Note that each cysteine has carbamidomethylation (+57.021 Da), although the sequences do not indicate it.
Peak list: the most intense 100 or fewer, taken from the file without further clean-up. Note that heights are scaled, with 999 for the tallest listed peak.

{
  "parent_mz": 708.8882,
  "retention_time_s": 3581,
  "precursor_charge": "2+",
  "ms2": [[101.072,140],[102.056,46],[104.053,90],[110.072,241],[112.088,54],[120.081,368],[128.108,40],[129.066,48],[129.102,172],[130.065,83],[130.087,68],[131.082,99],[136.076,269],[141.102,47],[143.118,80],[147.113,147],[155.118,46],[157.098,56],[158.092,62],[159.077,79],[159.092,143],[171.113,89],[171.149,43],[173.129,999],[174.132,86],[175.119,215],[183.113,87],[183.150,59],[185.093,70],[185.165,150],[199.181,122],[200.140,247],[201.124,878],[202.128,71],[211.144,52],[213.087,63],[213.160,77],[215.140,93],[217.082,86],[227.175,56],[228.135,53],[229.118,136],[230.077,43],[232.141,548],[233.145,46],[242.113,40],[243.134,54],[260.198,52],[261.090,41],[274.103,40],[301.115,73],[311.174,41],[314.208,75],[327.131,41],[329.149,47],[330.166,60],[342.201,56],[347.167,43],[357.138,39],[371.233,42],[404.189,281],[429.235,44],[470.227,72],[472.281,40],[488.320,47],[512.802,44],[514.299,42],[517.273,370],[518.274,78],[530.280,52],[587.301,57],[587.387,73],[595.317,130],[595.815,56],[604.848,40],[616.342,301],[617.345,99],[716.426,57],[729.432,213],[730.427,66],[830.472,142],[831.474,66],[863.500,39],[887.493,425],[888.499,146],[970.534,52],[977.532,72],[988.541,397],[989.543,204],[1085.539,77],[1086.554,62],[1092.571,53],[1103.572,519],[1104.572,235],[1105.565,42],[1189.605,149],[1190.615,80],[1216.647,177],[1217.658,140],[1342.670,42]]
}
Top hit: SLLDTGTLVLGDGR, probability 99%
Formula: C60H105N17O22 | Bond coverage: 12 of 13 | Measured neutral mass: 1415.762 Da | Residues whose order the peaks leave open: S1-L2
Fragment matches:
- a2, 173.129
- b2, 201.124
- y2, 232.141
- y11, 1103.572
- y9, 887.493
- y10, 988.541
- y5, 517.273
- y6, 616.342
- y4, 404.189
- y11 iso1, 1104.572
- y1, 175.119
- y7, 729.432
- y10 iso1, 989.543
- y12, 1216.647
- LV-CO internal, 185.165
- y9 iso1, 888.499
- y8, 830.472
- y12 iso1, 1217.658
- LD internal, 229.118
- LL-CO internal, 199.181
- TG-CO internal, 131.082
- y6 iso1, 617.345
- TL internal, 215.140
- LG internal, 171.113
- b2-H2O, 183.113
- DT internal, 217.082
- a2 iso1, 174.132
- LG-CO internal, 143.118
- TG internal, 159.077
- y5 iso1, 518.274
- LV internal, 213.160
- b3, 314.208
- b2 iso1, 202.128
- y8 iso1, 831.474
- y1-NH3, 158.092
- LDT internal, 330.166
- b6, 587.301
- LL internal, 227.175
- LLD internal, 342.201
- R-NH3 immonium, 112.088
- b5, 530.280
- y10-H2O, 970.534
- y2 iso1, 233.145
- b4, 429.235
- y3, 347.167
- GDG internal, 230.077
- DTG internal, 274.103

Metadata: Proteins were digested with trypsin. Fragmentation | HCD.